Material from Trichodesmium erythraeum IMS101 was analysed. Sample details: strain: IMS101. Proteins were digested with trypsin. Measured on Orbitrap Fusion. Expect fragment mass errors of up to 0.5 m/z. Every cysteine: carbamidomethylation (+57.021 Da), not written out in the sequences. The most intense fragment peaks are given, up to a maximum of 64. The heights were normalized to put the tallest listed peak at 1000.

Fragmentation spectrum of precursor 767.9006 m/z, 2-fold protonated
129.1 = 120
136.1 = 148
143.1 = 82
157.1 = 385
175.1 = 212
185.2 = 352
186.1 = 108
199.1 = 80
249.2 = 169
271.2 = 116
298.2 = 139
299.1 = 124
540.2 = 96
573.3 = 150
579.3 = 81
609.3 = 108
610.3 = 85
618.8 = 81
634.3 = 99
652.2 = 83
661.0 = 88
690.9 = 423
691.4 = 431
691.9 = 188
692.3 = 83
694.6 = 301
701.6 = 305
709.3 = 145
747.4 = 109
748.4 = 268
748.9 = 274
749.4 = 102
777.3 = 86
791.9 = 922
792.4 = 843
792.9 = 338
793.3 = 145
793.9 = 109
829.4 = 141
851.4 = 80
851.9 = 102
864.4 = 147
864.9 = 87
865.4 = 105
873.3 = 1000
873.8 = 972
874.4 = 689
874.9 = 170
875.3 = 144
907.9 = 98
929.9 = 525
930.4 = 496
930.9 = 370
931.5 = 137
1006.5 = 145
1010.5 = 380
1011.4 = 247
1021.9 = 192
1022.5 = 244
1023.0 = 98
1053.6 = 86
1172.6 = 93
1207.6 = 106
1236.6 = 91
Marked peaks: y5 609.3 | y8 +LM(ox)H 1006.5 | y10 +TE 1236.6 | y10^2 618.8 | b2 +GA 129.1 | a4 271.2 | imm Y 136.1
Suggested sequence: GAGLTELM(ox)HYSLVK
ID confidence: 90%
Close rivals: nothing close
Modifications: oxidation on M8; Molecular formula: C68H111N17O21S; Calculated mass: 1533.7861 Da; Mass error: +0.3 ppm; Intensity explained: 5%; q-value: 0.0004; Taxon: Trichodesmium erythraeum; Residues whose order the peaks leave open: G1-A2, G3-L4, T5-E6, L7-H9, Y10-K14